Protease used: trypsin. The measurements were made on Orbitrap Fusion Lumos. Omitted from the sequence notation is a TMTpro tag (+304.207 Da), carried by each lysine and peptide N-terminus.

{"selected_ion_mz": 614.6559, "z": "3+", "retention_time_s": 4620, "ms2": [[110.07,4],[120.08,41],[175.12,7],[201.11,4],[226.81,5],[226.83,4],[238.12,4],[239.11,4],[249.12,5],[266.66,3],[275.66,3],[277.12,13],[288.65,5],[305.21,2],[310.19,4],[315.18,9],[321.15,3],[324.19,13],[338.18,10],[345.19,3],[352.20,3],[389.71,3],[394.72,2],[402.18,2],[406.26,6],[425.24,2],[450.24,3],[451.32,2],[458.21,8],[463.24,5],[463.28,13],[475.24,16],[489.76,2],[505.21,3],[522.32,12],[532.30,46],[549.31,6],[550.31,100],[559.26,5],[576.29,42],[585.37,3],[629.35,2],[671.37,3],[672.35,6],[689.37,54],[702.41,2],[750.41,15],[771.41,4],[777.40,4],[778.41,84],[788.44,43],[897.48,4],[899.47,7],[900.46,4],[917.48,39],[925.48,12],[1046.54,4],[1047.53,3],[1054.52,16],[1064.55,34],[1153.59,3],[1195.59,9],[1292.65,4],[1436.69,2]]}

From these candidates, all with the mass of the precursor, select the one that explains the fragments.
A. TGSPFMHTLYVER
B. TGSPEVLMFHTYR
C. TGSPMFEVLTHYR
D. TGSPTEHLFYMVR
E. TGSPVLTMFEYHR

Selected: C, TGSPMFEVLTHYR. Looking at matched b and y ions, we get 9 for A, 10 for B, 22 for C, 7 for D and 9 for E.

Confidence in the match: 99%
Fragment annotation:
110.07: imm. H
120.08: imm. F
175.12: y_1
238.12: y_3²⁺
239.11: int TH
249.12: int FE-CO
277.12: int FE
288.65: y_4²⁺
305.21: tag ion
321.15: y_2-NH3
338.18: y_2
345.19: y_5²⁺
352.20: int LTH
394.72: y_6²⁺
402.18: int THY
406.26: b_1
450.24: y_7-H2O²⁺
458.21: y_3-NH3
463.28: b_2
475.24: y_3
505.21: int PMFE
522.32: a_3
532.30: b_3-H2O
550.31: b_3
559.26: y_4-NH3
576.29: y_4
629.35: b_4-H2O
671.37: y_5-H2O
672.35: y_5-NH3
689.37: y_5
750.41: a_5
771.41: y_6-NH3
778.41: b_5
788.44: y_6
897.48: a_6
899.47: y_7-H2O
900.46: y_7-NH3
917.48: y_7
925.48: b_6
1046.54: y_8-H2O
1047.53: y_8-NH3
1054.52: b_7
1064.55: y_8
1153.59: b_8
1195.59: y_9
1292.65: y_10
1436.69: y_12